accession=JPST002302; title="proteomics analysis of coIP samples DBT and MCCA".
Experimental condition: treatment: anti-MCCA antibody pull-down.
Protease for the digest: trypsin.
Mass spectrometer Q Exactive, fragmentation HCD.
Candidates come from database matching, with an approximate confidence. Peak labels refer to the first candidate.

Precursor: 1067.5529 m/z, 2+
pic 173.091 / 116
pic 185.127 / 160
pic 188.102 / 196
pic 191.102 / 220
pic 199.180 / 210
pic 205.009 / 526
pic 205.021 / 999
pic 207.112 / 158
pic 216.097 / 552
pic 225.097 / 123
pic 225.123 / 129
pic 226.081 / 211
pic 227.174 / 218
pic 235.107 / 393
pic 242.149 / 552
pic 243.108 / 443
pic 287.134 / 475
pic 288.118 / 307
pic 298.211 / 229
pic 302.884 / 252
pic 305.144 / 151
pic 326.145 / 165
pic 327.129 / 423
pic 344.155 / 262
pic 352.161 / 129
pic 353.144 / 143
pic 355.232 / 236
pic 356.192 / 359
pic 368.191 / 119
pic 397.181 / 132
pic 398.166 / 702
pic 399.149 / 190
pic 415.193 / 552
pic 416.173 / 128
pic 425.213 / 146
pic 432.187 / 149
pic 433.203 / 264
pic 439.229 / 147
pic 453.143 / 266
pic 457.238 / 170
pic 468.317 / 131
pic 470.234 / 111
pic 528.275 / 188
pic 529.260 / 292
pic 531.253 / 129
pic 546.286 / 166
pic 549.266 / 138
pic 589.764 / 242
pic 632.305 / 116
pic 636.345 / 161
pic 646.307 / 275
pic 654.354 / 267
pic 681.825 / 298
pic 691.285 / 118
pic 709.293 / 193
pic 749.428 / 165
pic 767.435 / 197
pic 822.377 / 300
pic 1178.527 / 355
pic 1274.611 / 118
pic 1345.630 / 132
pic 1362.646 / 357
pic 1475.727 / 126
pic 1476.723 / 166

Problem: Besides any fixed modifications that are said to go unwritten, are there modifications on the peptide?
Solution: Yes, the following: carbamidomethylation on C7.

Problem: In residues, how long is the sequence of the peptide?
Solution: Peptide length = 22 residues.

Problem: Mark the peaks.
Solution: y2 (191.102), y3 (305.144), y4 (433.203), y5 (546.286), b2 (235.107), b6 (549.266), b7 (709.293), b8 (822.377), b13 (1178.527), b15 (1362.646), b16 (1475.727), y2-H2O (173.091), y3-H2O (287.134), y3-NH3 (288.118), y4-H2O (415.193), y4-NH3 (416.173), y5-H2O (528.275), y5-NH3 (529.260), b6-H2O (531.253), b7-H2O (691.285), b15-NH3 (1345.630), a2 (207.112), int GSA (216.097), int GIA (242.149), int GGQ (243.108), int IAL (298.211), int QNT-H2O (326.145), int QNT (344.155), int IIQ (355.232), int IQN (356.192), int SAC[Carbamidomethyl]I (432.187), int IQNT (457.238), int LIIQ (468.317), b16 isotope (1476.723)

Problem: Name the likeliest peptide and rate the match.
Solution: YAVGSAC[Carbamidomethyl]IGGGQGIALIIQNTA [99%]

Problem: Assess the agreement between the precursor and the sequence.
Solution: m/z (calc) = 1067.5517; error = +1.1 ppm.

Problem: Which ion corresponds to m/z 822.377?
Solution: Peak at m/z 822.377, assigned b8: the first 8 residues (YAVGSACI), charge 1+.